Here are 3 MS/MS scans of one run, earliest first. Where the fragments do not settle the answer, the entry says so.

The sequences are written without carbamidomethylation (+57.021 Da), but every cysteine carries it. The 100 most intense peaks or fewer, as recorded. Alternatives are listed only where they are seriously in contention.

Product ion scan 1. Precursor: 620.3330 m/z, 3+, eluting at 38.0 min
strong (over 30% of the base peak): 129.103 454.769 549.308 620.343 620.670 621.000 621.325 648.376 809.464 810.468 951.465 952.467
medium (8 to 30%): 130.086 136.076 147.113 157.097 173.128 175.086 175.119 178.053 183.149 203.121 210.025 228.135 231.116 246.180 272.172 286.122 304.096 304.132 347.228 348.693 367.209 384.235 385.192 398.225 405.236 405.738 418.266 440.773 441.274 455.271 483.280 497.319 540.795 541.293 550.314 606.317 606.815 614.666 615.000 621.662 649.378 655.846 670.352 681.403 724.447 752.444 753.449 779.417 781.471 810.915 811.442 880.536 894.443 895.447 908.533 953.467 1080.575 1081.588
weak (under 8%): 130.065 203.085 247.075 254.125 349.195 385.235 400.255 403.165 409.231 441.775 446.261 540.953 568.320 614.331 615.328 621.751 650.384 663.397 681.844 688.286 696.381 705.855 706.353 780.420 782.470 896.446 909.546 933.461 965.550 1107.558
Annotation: 147.113: y1 +K, 246.180: y2 +V, 347.228: y3 +T, 418.266: y4 +A, 549.308: y5 +M, 648.376: y6 +V, 779.417: y7 +M, 894.443: y8 +D, 951.465: y9 +G, 1107.558: y11 +GV, 681.844: y14^2+ +PSA, 228.135: b2 +LN, 384.235: b3 +R, 497.319: b4 +L, 681.403: b6 +PS, 752.444: b7 +A, 809.464: b8 +G, 405.236: b8^2+, 908.533: b9 +V, 454.769: b9^2+, 965.550: b10 +G, 483.280: b10^2+, 1080.575: b11 +D, 540.795: b11^2+, 606.317: b12^2+ +M, 655.846: b13^2+ +V, 129.103: y1-18, 130.086: y1-17, 400.255: y4-18, 933.461: y9-18, 367.209: b3-17, 663.397: b6-18, 446.261: b9-17^2+, 724.447: a7, 781.471: a8, 880.536: a9, 614.331: precursor-18^3+, 157.097: GV internal, 203.085: MA internal, 203.121: MV-28 internal, 231.116: MV internal, 247.075: DM internal, 286.122: MAT-18 internal, 304.096: GDM internal, 304.132: MAT internal, 403.165: VGDM internal, 385.235: b3 isotope, 405.738: b8^2+ isotope, 455.271: b9^2+ isotope, 541.293: b11^2+ isotope, 550.314: y5 isotope, 606.815: b12^2+ isotope, 614.666: precursor-18^3+ isotope, 615.000: precursor-18^3+ 2nd isotope, 649.378: y6 isotope, 650.384: y6 2nd isotope, 753.449: b7 isotope, 780.420: y7 isotope, 782.470: a8 isotope, 810.468: b8 isotope, 895.447: y8 isotope, 896.446: y8 2nd isotope, 952.467: y9 isotope, 953.467: y9 2nd isotope, 1081.588: b11 isotope
Putative IDs:
  LNRLPSAGVGDMVMATVK	0.99
PTMs: none; Error: -1.8 ppm; Protein: Large ribosomal subunit protein uL14 (rpl23, Q54G86); Organism: Dictyostelium discoideum; Precursor neutral mass: 1857.977 Da; Order not fixed by the main ion series: L1-N2, P5-S6

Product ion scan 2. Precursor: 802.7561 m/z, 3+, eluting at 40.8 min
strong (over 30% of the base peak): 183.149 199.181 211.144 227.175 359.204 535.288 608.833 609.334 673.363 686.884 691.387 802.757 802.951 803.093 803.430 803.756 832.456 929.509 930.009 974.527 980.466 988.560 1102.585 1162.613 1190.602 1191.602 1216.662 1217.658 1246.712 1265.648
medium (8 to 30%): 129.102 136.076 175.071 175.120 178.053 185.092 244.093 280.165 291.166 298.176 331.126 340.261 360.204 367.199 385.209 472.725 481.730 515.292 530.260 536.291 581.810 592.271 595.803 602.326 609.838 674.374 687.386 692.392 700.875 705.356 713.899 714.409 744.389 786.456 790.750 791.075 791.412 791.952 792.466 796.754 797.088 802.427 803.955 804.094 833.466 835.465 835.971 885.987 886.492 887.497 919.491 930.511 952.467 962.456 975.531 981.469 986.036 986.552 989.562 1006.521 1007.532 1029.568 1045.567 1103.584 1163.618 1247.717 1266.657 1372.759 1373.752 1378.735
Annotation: 291.166: y3 +SGK, 535.288: y5 +PF, 832.456: y8 +PSL, 919.491: y9 +S, 1006.521: y10 +S, 1216.662: y12 +PL, 608.833: y12^2+, 713.899: y14^2+ +PL, 592.271: b6, 705.356: b7 +L, 980.466: b10 +STS, 1190.602: b12 +PL, 595.803: b12^2+, 700.875: b14^2+ +PL, 744.389: b15^2+ +S, 129.102: y1-18, 359.204: y7-18^2+, 1102.585: y11-17, 986.036: y20-18^2+, 962.456: b10-18, 481.730: b10-18^2+, 530.260: b11-18^2+, 952.467: a10, 1162.613: a12, 796.754: precursor-18^3+, 802.757: precursor^3+, 280.165: SPL-18 internal, 298.176: SPL internal, 385.209: PLSS internal, 536.291: y5 isotope, 609.334: y12^2+ isotope, 609.838: y12^2+ 2nd isotope, 797.088: precursor-18^3+ isotope, 803.093: precursor^3+ isotope, 803.430: precursor^3+ 2nd isotope, 833.466: y8 isotope, 981.469: b10 isotope, 1007.532: y10 isotope, 1103.584: y11-17 isotope, 1163.618: a12 isotope, 1191.602: b12 isotope, 1217.658: y12 isotope
Putative IDs:
  RSSSSSLSTSPLPLSSPSLPFSGK	0.80
  SSSSSLSTSPLPLSSPSLPFSGKR	0.20
More than one peptide fits the precursor and some of the fragments.
Precursor neutral mass: 2405.246 Da

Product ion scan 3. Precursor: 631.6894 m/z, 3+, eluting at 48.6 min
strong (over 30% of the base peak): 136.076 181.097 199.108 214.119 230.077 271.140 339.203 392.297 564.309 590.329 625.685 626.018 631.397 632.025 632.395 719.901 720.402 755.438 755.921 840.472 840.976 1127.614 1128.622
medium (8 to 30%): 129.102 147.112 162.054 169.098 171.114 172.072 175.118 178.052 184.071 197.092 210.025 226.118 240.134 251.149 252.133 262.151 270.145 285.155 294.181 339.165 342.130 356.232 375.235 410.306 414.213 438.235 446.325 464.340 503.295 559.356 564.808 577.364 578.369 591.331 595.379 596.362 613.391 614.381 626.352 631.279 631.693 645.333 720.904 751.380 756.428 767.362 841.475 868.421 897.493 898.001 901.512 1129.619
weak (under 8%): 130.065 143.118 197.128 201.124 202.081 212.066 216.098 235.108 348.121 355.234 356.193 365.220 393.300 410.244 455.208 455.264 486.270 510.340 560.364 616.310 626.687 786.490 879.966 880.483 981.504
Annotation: 147.112: y1 +K, 510.340: y4 +HLI, 786.490: y6 +LY, 901.512: y7 +D, 1127.614: y9 +PE, 564.309: y9^2+, 719.901: y12^2+ +PTI, 840.472: y15^2+ +GLA, 897.493: y16^2+ +N, 214.119: b2 +VN, 271.140: b3 +G, 455.264: b5 +LA, 129.102: y1-18, 197.092: b2-17, 438.235: b5-17, 625.685: precursor-18^3+, 252.133: APT-18 internal, 270.145: APT internal, 285.155: NGL internal, 339.203: GLAP internal, 342.130: PED internal, 356.193: NGLA internal, 414.213: LYH internal, 136.076: immonium Y, 564.808: y9^2+ isotope, 626.018: precursor-18^3+ isotope, 626.352: precursor-18^3+ 2nd isotope, 626.687: precursor-18^3+ 3rd isotope, 720.402: y12^2+ isotope, 720.904: y12^2+ 2nd isotope, 840.976: y15^2+ isotope, 841.475: y15^2+ 2nd isotope, 898.001: y16^2+ isotope, 1128.622: y9 isotope, 1129.619: y9 2nd isotope
Putative IDs:
  VNGLAPTIPEDLYHLIK	0.99
PTMs: none; Error: +3.0 ppm; Protein: Small ribosomal subunit protein uS15 (rps13, Q54PH8); Organism: Dictyostelium discoideum; Precursor neutral mass: 1892.046 Da; Order not fixed by the main ion series: L4-A5, P6-I8, P9-E10, L12-Y13, H14-I16

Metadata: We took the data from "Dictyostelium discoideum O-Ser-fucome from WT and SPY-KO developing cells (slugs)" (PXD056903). Organism: Dictyostelium discoideum. O-fucosylated proteins of Dictyostelium discoideum slugs were captured by immunoprecipitation with anti-O-Ser-fucose antibodies. Wild-type AX3 was compared with a spy knockout lacking the O-fucosyltransferase, using three biological replicates with three technical replicates each. Experimental condition: strain: AX3; genotype: wild type; treatment: immunoprecipitation with anti-O-Ser-fucose antibody; extract: anti-FOS immunoprecipitate. The sample was digested using trypsin. Run on Q Exactive Plus, fragmented with HCD.